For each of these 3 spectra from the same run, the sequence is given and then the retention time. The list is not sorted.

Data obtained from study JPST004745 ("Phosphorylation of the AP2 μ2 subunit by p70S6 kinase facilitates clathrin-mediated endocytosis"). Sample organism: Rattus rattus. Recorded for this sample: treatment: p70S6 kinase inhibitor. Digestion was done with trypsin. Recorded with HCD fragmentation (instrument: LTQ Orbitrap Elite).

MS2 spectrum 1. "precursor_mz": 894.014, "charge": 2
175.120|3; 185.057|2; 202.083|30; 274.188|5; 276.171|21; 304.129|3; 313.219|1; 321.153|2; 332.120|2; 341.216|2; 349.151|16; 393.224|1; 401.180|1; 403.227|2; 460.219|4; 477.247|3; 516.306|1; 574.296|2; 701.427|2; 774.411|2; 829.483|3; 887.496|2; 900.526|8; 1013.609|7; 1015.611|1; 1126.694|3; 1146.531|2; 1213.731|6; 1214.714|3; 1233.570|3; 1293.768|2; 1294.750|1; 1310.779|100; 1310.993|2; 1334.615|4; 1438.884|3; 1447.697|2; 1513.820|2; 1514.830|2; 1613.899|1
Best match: SNFKPSLLAQK[+57.0215]IEVR (90%)
Identified fragments:
- y1, 175.120
- b2-NH3, 185.057
- b2, 202.083
- y2, 274.188
- int(FK), 276.171
- a3, 321.153
- b3-NH3, 332.120
- b3, 349.151
- y3, 403.227
- b4-NH3, 460.219
- b4, 477.247
- y4, 516.306
- b5, 574.296
- y5, 701.427
- b7, 774.411
- y6, 829.483
- b8, 887.496
- y7, 900.526
- y8, 1013.609
- y9, 1126.694
- y10, 1213.731
- y11-NH3, 1293.768
- y11, 1310.779
- y12, 1438.884
- b13, 1513.820
- b13 isotope, 1514.830
tR = 37.8 min

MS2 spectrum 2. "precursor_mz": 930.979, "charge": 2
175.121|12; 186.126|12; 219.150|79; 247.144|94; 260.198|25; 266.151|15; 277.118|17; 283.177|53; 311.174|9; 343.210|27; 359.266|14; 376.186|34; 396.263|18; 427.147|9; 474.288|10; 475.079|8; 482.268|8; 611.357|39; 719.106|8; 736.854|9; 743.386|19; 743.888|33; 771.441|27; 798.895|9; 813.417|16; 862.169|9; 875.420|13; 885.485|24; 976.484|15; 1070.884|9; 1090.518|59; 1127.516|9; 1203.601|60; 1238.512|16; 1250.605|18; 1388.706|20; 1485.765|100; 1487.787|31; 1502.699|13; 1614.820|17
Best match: VFEPK[+57.0215]LNYSDHDVIK (90%)
Identified fragments:
- a2, 219.150
- b2, 247.144
- y2, 260.198
- int(FE), 277.118
- int(PK[+57.0215]), 283.177
- y3, 359.266
- b3, 376.186
- int(PK[+57.0215]L), 396.263
- y4, 474.288
- y5, 611.357
- y12++, 743.386
- y12++ isotope, 743.888
- b6, 771.441
- y13-H2O++, 798.895
- y7, 813.417
- b7, 885.485
- y8, 976.484
- y9, 1090.518
- y10, 1203.601
- b10, 1250.605
- y11, 1388.706
- y12, 1485.765
- b12, 1502.699
- y13, 1614.820
tR = 35.6 min

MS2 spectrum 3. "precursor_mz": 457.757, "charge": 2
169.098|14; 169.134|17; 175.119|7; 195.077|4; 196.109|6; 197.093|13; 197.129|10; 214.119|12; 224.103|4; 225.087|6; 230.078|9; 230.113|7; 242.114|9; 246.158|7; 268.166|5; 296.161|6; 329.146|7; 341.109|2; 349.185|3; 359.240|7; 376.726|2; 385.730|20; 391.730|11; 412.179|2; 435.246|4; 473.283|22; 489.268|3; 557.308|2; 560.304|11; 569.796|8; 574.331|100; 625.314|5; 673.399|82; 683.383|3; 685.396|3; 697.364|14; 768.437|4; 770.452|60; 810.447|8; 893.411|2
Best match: [+57.0215]-SPVTNIAR (85%)
Identified fragments:
- int(PV-CO), 169.134
- y1, 175.119
- int(PV), 197.129
- a2, 214.119
- b2-H2O, 224.103
- b2, 242.114
- y2, 246.158
- y3, 359.240
- y7-H2O++, 376.726
- y7++, 385.730
- y4, 473.283
- y5-NH3, 557.308
- y5, 574.331
- y6, 673.399
- y7, 770.452
tR = 26.2 min